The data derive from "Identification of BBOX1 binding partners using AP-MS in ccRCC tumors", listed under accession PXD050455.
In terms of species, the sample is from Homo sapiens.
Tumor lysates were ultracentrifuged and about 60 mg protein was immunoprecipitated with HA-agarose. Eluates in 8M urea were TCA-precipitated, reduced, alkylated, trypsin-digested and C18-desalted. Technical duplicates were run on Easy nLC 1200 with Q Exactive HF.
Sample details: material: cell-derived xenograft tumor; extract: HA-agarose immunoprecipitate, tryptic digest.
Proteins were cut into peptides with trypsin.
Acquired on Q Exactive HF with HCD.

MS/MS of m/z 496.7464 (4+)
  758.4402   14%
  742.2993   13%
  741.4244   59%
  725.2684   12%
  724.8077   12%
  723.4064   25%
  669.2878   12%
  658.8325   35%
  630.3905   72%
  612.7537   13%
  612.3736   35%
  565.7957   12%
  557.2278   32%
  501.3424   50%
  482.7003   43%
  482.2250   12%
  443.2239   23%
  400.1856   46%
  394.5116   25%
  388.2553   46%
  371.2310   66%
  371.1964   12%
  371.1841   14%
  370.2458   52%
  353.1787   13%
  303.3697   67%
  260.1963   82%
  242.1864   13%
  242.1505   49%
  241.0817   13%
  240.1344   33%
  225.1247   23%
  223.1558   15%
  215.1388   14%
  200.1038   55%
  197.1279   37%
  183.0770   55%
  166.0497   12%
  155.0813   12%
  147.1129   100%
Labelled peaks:
  147.1129 y1 +K
  260.1963 y2 +L
  388.2553 y3 +Q
  501.3424 y4 +I
  630.3905 y5 +E
  758.4402 y6 +Q
  200.1038 b2 +AQ
  443.2239 b4 +KD
  725.2684 b6 +E[Cation:Al]E
  557.2278 b9^2 +KME
  242.1864 y2-H2O
  370.2458 y3-H2O
  371.2310 y3-NH3
  612.3736 y5-H2O
  741.4244 y6-NH3
  183.0770 b2-NH3
  669.2878 b11-NH3^2
  242.1505 internal IQ
Leading candidate: AQKDEEKMEIQEIQLK with an aluminium ion in place of three protons (+23.958 Da) (unlocalised)
Posterior probability: 0.90
Species: Homo sapiens
Neutral mass: 1982.956 Da